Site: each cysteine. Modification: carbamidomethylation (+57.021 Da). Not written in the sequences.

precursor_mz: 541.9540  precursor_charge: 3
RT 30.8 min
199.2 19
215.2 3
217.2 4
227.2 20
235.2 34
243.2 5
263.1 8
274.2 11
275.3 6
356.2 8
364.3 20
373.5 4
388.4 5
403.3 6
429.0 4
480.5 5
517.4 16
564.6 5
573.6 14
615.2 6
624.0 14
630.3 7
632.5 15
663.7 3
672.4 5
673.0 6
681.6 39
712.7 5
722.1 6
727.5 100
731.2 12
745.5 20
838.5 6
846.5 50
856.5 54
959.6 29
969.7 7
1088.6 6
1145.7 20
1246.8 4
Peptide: YVDTGELTLDEIKK
ID confidence: 0.99
Next best: none
Modified residues: none
Elemental formula: C72H118N16O26
Error: -0.1 ppm
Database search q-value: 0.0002
Observed mass: 1622.840 Da
Order not shown by the fragments: I12-K14
Marked peaks:
y3+	388.4
y4+	517.4
y5+	632.5
y6+	745.5
y6++	373.5
y7+	846.5
y8+	959.6
y8++	480.5
y9+	1088.6
y10+	1145.7
y10++	573.6
y11+	1246.8
y11++	624.0
y12++	681.6
y13++	731.2
b2+	263.1
y6-H2O+	727.5
y12-H2O++	672.4
y13-H2O++	722.1
a2+	235.2

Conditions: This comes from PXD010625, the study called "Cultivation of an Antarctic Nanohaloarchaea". Recorded for this sample: run type: fraction series; organism: Candidatus Nanohaloarchaeum antarcticus with Halorubrum lacusprofundi (enrichment co-culture); material: cells (whole cell protein extract); extract: SDS-PAGE gel slice, in-gel trypsin digest; fraction: gel slice 95-175 kDa. Enzyme: trypsin. MS used: Orbitrap Fusion Lumos. Fragment m/z values are accurate only to about 0.5.